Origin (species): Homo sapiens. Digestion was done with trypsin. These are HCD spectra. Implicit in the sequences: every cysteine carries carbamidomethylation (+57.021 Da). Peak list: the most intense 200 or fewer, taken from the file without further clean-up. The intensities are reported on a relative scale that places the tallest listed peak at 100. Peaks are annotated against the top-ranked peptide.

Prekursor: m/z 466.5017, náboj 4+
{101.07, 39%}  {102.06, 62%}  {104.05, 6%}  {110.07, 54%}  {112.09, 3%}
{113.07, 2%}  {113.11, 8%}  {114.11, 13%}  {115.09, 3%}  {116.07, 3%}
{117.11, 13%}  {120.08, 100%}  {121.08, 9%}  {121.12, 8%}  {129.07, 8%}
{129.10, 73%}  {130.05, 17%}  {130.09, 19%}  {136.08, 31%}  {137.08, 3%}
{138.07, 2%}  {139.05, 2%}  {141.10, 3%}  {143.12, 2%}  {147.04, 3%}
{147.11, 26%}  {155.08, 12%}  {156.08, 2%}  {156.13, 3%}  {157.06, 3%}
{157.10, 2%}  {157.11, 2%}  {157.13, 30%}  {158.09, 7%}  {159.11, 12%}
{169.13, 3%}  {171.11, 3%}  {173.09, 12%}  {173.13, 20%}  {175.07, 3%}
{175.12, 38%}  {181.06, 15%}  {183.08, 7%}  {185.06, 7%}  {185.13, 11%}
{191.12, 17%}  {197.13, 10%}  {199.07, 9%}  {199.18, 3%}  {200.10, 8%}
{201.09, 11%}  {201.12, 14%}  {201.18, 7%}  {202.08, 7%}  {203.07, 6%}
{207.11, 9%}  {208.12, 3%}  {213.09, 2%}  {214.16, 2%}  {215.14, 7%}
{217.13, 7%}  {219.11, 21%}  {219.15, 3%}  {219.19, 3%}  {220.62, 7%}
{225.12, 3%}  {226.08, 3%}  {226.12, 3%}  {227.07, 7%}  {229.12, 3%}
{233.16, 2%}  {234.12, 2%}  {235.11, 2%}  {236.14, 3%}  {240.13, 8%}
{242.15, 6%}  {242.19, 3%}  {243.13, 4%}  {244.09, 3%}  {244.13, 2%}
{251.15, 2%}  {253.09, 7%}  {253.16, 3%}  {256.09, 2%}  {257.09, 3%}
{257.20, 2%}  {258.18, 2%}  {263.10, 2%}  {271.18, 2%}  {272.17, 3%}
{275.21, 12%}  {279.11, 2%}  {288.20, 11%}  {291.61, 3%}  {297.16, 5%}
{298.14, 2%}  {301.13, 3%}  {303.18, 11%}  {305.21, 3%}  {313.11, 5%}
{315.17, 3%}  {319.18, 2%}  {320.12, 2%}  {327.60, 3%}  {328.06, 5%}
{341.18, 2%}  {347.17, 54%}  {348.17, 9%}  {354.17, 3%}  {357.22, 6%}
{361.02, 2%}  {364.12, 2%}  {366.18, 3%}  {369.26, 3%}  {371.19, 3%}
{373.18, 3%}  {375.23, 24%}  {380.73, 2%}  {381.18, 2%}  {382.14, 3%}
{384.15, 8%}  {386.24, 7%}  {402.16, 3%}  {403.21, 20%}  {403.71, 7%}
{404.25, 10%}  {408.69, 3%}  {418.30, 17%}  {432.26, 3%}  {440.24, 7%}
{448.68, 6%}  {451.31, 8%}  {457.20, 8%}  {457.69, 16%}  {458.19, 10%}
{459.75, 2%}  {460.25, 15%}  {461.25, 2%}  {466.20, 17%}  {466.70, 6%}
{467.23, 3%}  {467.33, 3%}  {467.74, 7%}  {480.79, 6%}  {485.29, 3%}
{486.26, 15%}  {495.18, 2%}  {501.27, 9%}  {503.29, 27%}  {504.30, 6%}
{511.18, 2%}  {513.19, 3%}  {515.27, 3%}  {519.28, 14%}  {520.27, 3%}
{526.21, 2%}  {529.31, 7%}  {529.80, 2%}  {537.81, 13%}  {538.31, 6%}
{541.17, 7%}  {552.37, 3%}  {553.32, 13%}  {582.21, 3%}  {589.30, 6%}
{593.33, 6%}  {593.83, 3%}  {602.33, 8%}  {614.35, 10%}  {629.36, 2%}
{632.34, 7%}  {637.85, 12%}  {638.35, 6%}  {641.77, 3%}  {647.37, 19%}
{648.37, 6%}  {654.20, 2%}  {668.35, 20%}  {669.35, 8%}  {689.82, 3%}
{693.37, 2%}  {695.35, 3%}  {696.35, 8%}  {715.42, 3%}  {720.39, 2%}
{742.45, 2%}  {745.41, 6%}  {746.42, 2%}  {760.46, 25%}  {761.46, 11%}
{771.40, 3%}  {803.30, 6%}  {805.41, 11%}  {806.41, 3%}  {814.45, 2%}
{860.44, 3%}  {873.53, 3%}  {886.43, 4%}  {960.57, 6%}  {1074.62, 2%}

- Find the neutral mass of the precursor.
  1861.978 Da = 4 × (m/z − 1.00728).

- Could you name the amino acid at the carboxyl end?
  Lysine [K].

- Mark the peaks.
  101.07: immonium Q; 102.06: immonium E; 120.08: immonium F; 121.08: immonium F M+1; 129.10: y1-H2O; 130.09: y1-NH3; 147.11: y1; 191.12: a2; 219.11: b2; 257.20: y2-H2O; 258.18: y2-NH3; 275.21: y2; 297.16: internal NSI-H2O; 315.17: internal NSI; 319.18: a3; 347.17: b3; 348.17: b3 M+1; 371.19: internal QLE; 380.73: y6++; 386.24: y3-H2O; 402.16: internal AENS; 404.25: y3; 432.26: a4; 460.25: b4; 461.25: b4 M+1; 480.79: y8++; 501.27: y4-H2O; 519.28: y4; 537.81: y9++; 538.31: y9++ M+1; 589.30: b5; 593.33: y10-H2O++; 593.83: y10-H2O++ M+1; 602.33: y10++; 629.36: y5-H2O; 637.85: y11++; 638.35: y11++ M+1; 647.37: y5; 648.37: y5 M+1; 693.37: y12-H2O++; 742.45: y6-H2O; 760.46: y6; 761.46: y6 M+1; 873.53: y7; 960.57: y8; 1074.62: y9

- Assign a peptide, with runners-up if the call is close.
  {"FAQLEAENSILKDEKK": "high"}

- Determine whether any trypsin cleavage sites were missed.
  The chain stayed uncut after K12 and K15, which makes 2.

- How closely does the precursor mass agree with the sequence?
  Calculated m/z 466.5019 implies an error of -0.5 ppm.